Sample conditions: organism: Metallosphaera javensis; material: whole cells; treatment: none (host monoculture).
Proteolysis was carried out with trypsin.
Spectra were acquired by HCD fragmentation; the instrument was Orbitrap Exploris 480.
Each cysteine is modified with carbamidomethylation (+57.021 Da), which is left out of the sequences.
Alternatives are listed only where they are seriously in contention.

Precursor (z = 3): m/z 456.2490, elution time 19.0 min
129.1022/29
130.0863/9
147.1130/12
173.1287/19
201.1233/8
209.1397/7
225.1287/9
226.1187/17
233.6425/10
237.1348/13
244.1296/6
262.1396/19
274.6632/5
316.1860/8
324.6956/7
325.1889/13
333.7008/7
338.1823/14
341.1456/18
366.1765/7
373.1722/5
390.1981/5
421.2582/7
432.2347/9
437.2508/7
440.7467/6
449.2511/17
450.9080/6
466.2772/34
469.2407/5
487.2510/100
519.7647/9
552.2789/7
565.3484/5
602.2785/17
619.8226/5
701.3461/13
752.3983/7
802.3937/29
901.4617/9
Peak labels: 147.1130 [y(1) +K], 262.1396 [y(2) +D], 390.1981 [y(3) +Q], 487.2510 [y(4) +P], 244.1296 [y(4)++], 602.2785 [y(5) +D], 701.3461 [y(6) +V], 802.3937 [y(7) +T], 901.4617 [y(8) +V], 519.7647 [y(9)++ +H], 619.8226 [y(11)++ +TV], 466.2772 [b(4)], 233.6425 [b(4)++], 565.3484 [b(5) +V], 333.7008 [b(6)++ +T], 440.7467 [b(8)++ +VD], 129.1022 [y(1)-H2O], 130.0863 [y(1)-NH3], 373.1722 [y(3)-NH3], 469.2407 [y(4)-H2O], 449.2511 [b(4)-NH3], 225.1287 [b(4)-NH3++], 274.6632 [b(5)-NH3++], 324.6956 [b(6)-H2O++], 325.1889 [b(6)-NH3++], 432.2347 [b(8)-NH3++], 173.1287 [internal TV-CO], 201.1233 [internal TV], 209.1397 [internal VH-CO], 226.1187 [internal PQ], 237.1348 [internal VH], 338.1823 [internal TVH], 341.1456 [internal DPQ], 437.2508 [internal TVHV]
Candidate peptides:
  KTVHVTVDPQDK - very strong, 99%
Modified residues: none; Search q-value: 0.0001